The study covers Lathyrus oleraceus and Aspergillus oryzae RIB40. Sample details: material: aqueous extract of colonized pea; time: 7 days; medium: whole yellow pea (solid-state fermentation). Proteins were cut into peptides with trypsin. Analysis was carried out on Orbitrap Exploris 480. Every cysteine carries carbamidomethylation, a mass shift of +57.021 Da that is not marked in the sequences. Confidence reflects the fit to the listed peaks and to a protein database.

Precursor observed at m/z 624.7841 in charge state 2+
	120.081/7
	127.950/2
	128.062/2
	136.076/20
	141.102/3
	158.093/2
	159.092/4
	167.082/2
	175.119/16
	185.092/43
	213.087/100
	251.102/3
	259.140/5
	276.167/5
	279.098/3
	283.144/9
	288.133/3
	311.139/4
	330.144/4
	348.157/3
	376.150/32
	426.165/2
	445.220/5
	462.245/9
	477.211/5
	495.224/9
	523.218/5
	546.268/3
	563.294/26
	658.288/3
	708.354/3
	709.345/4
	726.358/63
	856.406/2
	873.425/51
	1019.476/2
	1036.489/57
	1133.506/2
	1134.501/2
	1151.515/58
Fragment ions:
ion	m/z
y1 +R	175.119
y2 +T	276.167
y3 +W	462.245
y4 +T	563.294
y5 +Y	726.358
y6 +F	873.425
y7 +Y	1036.489
y8 +D	1151.515
b2 +PD	213.087
b3 +Y	376.150
b4 +F	523.218
y1-NH3	158.093
y2-NH3	259.140
y3-NH3	445.220
y4-NH3	546.268
y6-NH3	856.406
y8-H2O	1133.506
a2	185.092
a3	348.157
a4	495.224
int. DY-CO	251.102
int. DY	279.098
int. YF-CO	283.144
int. TW	288.133
int. YF	311.139
int. DYF	426.165
immonium F	120.081
immonium Y	136.076
immonium W	159.092
y8-H2O iso1	1134.501
Candidate: PDYFYTWTR
Confidence in the match: 99%
Modifications: none; Elemental formula: C61H77N13O16; Calculated mass: 1247.5611 Da; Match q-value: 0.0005; Measured neutral mass: 1247.554 Da; Peptide ends: one end was not made by the enzyme; Order not fixed by the main ion series: none